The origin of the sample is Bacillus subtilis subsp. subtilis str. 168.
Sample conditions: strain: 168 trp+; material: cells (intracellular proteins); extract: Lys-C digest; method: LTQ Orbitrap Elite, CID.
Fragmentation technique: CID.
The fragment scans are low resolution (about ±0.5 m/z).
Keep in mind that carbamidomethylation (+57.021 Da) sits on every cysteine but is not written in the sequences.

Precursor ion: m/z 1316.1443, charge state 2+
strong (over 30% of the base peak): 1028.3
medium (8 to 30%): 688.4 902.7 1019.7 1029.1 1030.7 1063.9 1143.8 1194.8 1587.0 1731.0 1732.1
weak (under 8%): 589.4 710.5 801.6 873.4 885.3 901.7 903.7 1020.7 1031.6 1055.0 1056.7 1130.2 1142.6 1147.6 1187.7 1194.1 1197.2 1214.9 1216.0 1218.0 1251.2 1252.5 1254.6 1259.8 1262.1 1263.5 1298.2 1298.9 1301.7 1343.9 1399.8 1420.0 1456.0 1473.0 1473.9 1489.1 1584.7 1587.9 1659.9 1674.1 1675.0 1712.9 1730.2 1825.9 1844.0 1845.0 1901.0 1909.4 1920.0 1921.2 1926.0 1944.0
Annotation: 589.4: y5, 688.4: y6 +V, 801.6: y7 +I, 902.7: y8 +T, 1030.7: y9 +Q, 1143.8: y10 +L, 1214.9: y11 +A, 1343.9: y12 +E, 1473.0: y13 +E, 1587.0: y14 +N, 1731.0: y16 +GS, 1844.0: y17 +L, 1028.3: y19++ +PN, 1063.9: y20++ +A, 1944.0: b19, 1456.0: y13-NH3, 1142.6: b12-NH3, 1399.8: b14-H2O, 1584.7: b16-NH3, 1712.9: b17-NH3, 1926.0: b19-H2O, 903.7: y8 M+1, 1031.6: y9 M+1, 1216.0: y11 M+1, 1473.9: y13 M+1, 1587.9: y14 M+1, 1732.1: y16 M+1, 1845.0: y17 M+1
Peptide call: DEGGFAPNLGSNEEALQTIVEAIEK
Confidence: confident
Elemental formula: C113H179N29O43 | Error: +1.1 ppm | Intensity explained: 62% | Bond coverage: 14 of 24 | Measured neutral mass: 2630.274 Da | Specificity: one end was not made by the enzyme